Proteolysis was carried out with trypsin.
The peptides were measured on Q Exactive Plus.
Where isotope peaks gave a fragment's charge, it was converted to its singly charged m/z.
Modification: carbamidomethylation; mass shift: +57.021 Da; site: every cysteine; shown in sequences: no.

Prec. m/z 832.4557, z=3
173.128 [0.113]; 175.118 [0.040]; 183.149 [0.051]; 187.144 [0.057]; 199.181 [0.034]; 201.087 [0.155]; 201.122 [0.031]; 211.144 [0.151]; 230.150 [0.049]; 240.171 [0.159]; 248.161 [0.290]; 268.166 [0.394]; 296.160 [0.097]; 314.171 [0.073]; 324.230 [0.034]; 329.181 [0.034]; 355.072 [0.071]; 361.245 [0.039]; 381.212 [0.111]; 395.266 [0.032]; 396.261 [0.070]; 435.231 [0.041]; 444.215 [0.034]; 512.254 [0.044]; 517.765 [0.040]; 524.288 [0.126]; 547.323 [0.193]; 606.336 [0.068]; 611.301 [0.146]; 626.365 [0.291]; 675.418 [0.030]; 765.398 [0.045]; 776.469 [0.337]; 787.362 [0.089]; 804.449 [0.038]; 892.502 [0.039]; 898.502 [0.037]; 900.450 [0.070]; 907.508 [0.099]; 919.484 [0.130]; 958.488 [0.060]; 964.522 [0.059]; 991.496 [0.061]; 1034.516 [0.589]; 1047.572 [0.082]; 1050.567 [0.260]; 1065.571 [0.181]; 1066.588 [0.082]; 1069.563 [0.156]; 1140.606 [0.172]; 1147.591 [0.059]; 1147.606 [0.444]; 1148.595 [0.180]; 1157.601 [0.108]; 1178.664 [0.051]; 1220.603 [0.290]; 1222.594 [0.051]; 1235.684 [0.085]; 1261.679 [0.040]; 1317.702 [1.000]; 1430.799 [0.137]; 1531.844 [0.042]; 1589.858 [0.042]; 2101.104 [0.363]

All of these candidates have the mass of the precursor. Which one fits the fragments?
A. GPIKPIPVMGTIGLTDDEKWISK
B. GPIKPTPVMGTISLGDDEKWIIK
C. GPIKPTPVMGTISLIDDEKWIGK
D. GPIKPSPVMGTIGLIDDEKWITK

GPIKPSPVMGTIGLIDDEKWITK, listed as D. The counts of b and y ions that match are 3 for A, 4 for B, 3 for C and 21 for D.

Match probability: 0.99
Interpreted peaks: 183.149 = int(PI-CO), 211.144 = int(PI), 230.150 = y2-H2O, 240.171 = a3, 248.161 = y2, 268.166 = b3, 329.181 = int(GTIG), 361.245 = y3, 381.212 = int(PSPV), 396.261 = b4, 512.254 = int(PSPVM), 517.765 = y8++, 524.288 = b11-H2O++, 547.323 = y4, 675.418 = y5, 776.469 = b8, 804.449 = y6, 907.508 = b9, 919.484 = y7, 964.522 = b10, 1034.516 = y8, 1047.572 = b11-H2O, 1050.567 = y19++, 1065.571 = b11, 1147.606 = y9, 1178.664 = b12, 1235.684 = b13, 1317.702 = y11, 1430.799 = y12, 1531.844 = y13